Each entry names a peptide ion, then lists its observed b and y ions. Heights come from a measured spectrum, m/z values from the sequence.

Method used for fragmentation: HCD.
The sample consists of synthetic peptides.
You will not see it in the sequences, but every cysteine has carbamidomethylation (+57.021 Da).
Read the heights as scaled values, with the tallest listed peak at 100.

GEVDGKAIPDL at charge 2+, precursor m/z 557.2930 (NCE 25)
132.1019  6 y1
187.0713  29 b2
247.1288  3 y2
286.1397  8 b3
344.1816  100 y3
357.2133  1 y7 2+
385.7058  1 b8 2+
401.1667  3 b4
434.2322  3 b9 2+
457.2657  3 y4
458.1881  1 b5
464.2609  11 y9 2+
491.7456  1 b10 2+
528.3028  1 y5
528.7822  1 y10 2+
586.2831  4 b6
656.3978  1 y6
657.3203  8 b7
713.4192  10 y7
770.4043  69 b8
828.4462  25 y8
867.4570  1 b9
927.5146  15 y9
982.4840  8 b10

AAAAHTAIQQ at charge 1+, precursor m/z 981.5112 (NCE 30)
147.0764  1 y1
214.1186  7 b3
275.1350  6 y2
285.1557  4 b4
388.2191  3 y3
422.2146  64 b5
459.2562  2 y4
523.2623  89 b6
560.3038  3 y5
594.2994  100 b7
697.3628  26 y6
707.3835  87 b8
768.3999  8 y7
835.4421  40 b9
839.4370  4 y8

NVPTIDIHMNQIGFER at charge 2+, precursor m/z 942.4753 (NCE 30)
175.1190  14 y1
214.1186  6 b2
508.2514  5 y4
622.8138  4 y10 2+
736.8694  5 y12 2+
787.3932  5 y13 2+
835.9196  100 y14 2+
863.4370  6 y7
885.4538  6 y15 2+
890.4730  7 b8
994.4775  12 y8
1131.5364  21 y9
1244.6205  9 y10
1359.6473  11 y11
1670.8319  9 y14

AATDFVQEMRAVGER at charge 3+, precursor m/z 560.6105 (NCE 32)
143.0815  21 b2
175.1190  24 y1
244.1292  6 b3
344.1985  2 y6 2+
359.1561  2 b4
361.1830  3 y3
409.7187  15 y7 2+
460.2514  2 y4
474.2400  13 y8 2+
538.2693  50 y9 2+
587.8035  60 y10 2+
661.3377  100 y11 2+
718.8512  74 y12 2+
769.3750  98 y13 2+
804.8936  12 y14 2+

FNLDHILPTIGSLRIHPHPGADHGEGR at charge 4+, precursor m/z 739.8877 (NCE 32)
175.1190  3 y1
232.1404  3 y2
262.1186  6 b2
278.1353  1 y5 2+
375.2027  1 b3
399.6781  1 y8 2+
418.2045  2 y4
448.2045  28 y9 2+
490.2296  1 b4
516.7339  1 y10 2+
555.2634  8 y5
565.2603  5 y11 2+
598.3032  1 y17 3+
627.2885  5 b5
635.9979  1 y18 3+
688.0497  4 b18 3+
690.3318  1 y13 2+
702.0314  9 y20 3+
739.7260  9 y21 3+
740.3726  100 b6
777.4207  3 y22 3+
798.3489  3 y8
801.4291  2 b22 3+
823.1071  2 y23 3+
853.4567  4 b7
861.4493  1 y24 3+
868.4404  1 y16 2+
895.4017  16 y9
896.9511  1 y17 2+
899.1440  1 y25 3+
909.1368  1 b25 3+
914.5151  6 b16 2+
1004.0170  1 y19 2+
1031.5709  5 b18 2+
1052.5433  5 y20 2+
1109.0854  2 y21 2+
1165.6274  1 y22 2+

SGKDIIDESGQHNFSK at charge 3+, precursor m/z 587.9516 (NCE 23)
145.0608  6 b2
234.1448  16 y2
273.1557  12 b3
316.6612  12 y5 2+
380.6905  7 y6 2+
388.1827  22 b4
409.2012  17 y7 2+
452.7172  70 y8 2+
495.2562  12 y4
501.2667  30 b5
517.2385  62 y9 2+
565.7698  17 b11 2+
574.7520  35 y10 2+
614.3508  16 b6
631.2940  40 y11 2+
632.3151  38 y5
634.2993  17 b12 2+
687.8361  30 y12 2+
691.3207  22 b13 2+
729.3777  44 b7
745.3495  100 y13 2+
760.3737  22 y6
764.8550  16 b14 2+
808.3710  26 b15 2+
809.3970  22 y14 2+
817.3951  38 y7
858.4203  18 b8
904.4272  11 y8

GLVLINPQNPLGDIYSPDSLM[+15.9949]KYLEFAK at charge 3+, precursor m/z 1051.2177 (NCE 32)
147.1128  3 y1
171.1128  16 b2
183.1128  1 y3 2+
218.1499  4 y2
270.1812  100 b3
365.2183  12 y3
383.2653  50 b4
494.2609  8 y4
496.3493  10 b5
523.2729  1 y8 2+
607.3450  6 y5
610.3923  2 b6
623.3311  2 y10 2+
729.3708  5 y12 2+
770.4083  6 y6
772.8869  3 y13 2+
854.4186  2 y14 2+
898.5033  3 y7
910.9606  1 y15 2+
968.4741  1 y16 2+
996.9848  3 y17 2+
1045.5387  2 y8
1053.5269  1 y18 2+
1102.0532  12 y19 2+
1158.6228  1 y9
1159.0747  5 y20 2+
1191.6223  1 b22 2+
1245.6548  4 y10
1271.6304  16 y22 2+
1328.6519  6 y23 2+
1360.6818  1 y11
1441.7358  1 y25 2+
1457.7345  8 y12
1544.7665  6 y13
1707.8298  4 y14
1820.9139  1 y15
1992.9623  1 y17

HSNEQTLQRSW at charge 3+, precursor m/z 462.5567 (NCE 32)
205.0972  10 y1
225.0982  18 b2
234.5955  4 b4 2+
292.1292  6 y2
298.6248  2 b5 2+
339.1411  16 b3
349.1486  3 b6 2+
448.2303  18 y3
468.1837  30 b4
576.2889  100 y4
591.2865  2 b10 2+
596.2423  18 b5
689.3729  44 y5
697.2900  7 b6
790.4206  27 y6

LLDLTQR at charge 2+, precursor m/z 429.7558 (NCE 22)
175.1190  1 y1
227.1754  23 b2
303.1775  2 y2
316.6718  1 y5 2+
342.2024  9 b3
373.2138  2 y6 2+
404.2252  10 y3
455.2864  1 b4
517.3093  11 y4
556.3341  1 b5
632.3362  100 y5
745.4203  16 y6